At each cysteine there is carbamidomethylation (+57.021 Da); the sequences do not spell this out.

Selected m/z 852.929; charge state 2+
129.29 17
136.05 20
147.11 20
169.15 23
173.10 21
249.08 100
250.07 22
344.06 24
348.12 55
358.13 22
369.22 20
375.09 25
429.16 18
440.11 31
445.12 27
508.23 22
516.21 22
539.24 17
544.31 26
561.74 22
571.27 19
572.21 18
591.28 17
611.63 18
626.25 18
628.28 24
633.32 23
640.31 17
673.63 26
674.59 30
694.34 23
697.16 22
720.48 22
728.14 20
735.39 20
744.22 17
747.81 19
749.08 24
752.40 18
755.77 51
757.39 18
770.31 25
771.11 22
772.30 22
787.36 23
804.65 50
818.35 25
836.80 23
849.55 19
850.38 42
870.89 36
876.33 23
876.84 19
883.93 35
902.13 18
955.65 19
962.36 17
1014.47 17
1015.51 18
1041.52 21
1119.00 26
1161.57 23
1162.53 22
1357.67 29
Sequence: [Gln->pyro-Glu]-QHVPVFISDQMVGHK
Match confidence: firm, 99%
Calculated mass: 1703.8454 Da; Share of listed intensity explained: 26%; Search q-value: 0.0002; Neutral mass: 1703.843 Da; Stretches of unproven order: Q1-H2, I7-Q10, V12-H14
What each peak is: 147.11 [y1], 249.08 [b2], 348.12 [b3], 440.11 [y4], 445.12 [b4], 516.21 [a5], 544.31 [b5], 571.27 [y5], 633.32 [b11^2], 787.36 [b7-NH3], 1014.47 [y9], 1161.57 [y10], 1357.67 [y12]

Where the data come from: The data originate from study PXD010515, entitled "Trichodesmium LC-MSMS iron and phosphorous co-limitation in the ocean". Species: Trichodesmium erythraeum IMS101. Sample conditions: strain: IMS101. Protease for the digest: trypsin. The measurements were made on Orbitrap Fusion. Expect fragment mass errors of up to 0.5 m/z.